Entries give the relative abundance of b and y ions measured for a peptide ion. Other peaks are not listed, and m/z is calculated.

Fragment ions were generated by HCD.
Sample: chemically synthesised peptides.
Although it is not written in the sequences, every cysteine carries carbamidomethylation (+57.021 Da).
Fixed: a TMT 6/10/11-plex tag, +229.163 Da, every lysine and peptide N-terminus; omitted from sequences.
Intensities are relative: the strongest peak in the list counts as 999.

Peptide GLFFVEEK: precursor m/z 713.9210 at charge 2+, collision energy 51
287.192: 999 [b(1)]
376.276: 170 [y(1)]
400.276: 789 [b(2)]
505.318: 80 [y(2)]
547.344: 609 [b(3)]
634.361: 60 [y(3)]
694.413: 200 [b(4)]
733.429: 30 [y(4)]
793.481: 30 [b(5)]
922.524: 10 [b(6)]

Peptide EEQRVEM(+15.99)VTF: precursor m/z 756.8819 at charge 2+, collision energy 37
166.086: 230 [y(1)]
267.134: 440 [y(2)]
359.213: 310 [b(1)]
436.245: 80 [b(5) 2+]
488.255: 549 [b(2)]
500.767: 999 [b(6) 2+]
574.284: 230 [b(7) 2+]
616.314: 250 [b(3)]
623.819: 70 [b(8) 2+]
674.342: 120 [b(9) 2+]
772.415: 70 [b(4)]
871.484: 30 [b(5)]
1000.526: 150 [b(6)]
1025.508: 60 [y(8)]
1147.562: 70 [b(7)]
1246.630: 20 [b(8)]

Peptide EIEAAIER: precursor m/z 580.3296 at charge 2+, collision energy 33
175.119: 899 [y(1)]
304.162: 50 [y(2)]
359.213: 310 [b(1)]
417.246: 20 [y(3)]
472.297: 150 [b(2)]
488.283: 50 [y(4)]
559.320: 420 [y(5)]
601.339: 360 [b(3)]
672.377: 390 [b(4)]
688.362: 170 [y(6)]
743.414: 999 [b(5)]
801.446: 330 [y(7)]
856.498: 430 [b(6)]
985.540: 420 [b(7)]